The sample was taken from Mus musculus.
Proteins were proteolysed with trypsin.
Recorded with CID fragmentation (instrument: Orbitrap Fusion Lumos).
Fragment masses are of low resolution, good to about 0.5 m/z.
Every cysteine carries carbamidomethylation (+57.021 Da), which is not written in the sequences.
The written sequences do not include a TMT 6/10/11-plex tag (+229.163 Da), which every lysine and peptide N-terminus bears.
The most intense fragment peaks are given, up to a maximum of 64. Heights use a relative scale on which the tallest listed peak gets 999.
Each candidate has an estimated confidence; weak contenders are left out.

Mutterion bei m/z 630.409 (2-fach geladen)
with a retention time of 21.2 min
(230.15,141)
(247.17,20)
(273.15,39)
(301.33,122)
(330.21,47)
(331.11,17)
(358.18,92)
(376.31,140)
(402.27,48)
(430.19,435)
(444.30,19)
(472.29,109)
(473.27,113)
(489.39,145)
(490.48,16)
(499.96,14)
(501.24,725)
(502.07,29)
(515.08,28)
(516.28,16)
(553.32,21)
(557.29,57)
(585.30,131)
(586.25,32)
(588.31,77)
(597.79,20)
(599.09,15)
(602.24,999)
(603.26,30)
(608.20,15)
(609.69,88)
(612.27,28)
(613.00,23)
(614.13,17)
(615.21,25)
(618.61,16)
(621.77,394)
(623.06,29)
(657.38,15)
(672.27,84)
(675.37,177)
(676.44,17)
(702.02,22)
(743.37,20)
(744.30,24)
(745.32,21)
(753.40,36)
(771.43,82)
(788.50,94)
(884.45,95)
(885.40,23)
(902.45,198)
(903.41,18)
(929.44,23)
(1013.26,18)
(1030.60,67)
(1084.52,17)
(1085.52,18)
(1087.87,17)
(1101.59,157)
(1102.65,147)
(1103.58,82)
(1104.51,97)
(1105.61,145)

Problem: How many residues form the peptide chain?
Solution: 7 amino acid residues.

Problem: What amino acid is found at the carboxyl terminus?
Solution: K = lysine.

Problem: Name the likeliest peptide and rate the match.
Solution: QNLSVLK [99%]

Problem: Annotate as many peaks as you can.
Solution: 330.21 a1; 358.18 b1; 376.31 y1; 472.29 b2; 489.39 y2; 490.48 y2 13C; 557.29 a3; 585.30 b3; 586.25 b3 13C; 588.31 y3; 621.77 p-H2O²⁺; 672.27 b4; 675.37 y4; 676.44 y4 13C; 753.40 b5-H2O; 771.43 b5; 788.50 y5; 884.45 b6; 885.40 b6 13C; 902.45 y6; 903.41 y6 13C

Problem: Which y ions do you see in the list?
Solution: y1, y2, y3, y4, y5 and y6.

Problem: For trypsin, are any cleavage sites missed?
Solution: The peptide contains none.

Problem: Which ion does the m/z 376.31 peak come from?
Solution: The peak at m/z 376.31 is the ion y1, which here means the last residue (K), charge 1+.

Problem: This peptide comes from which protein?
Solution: Maleylacetoacetate isomerase (Gstz1, Q9WVL0), residues 114 to 120.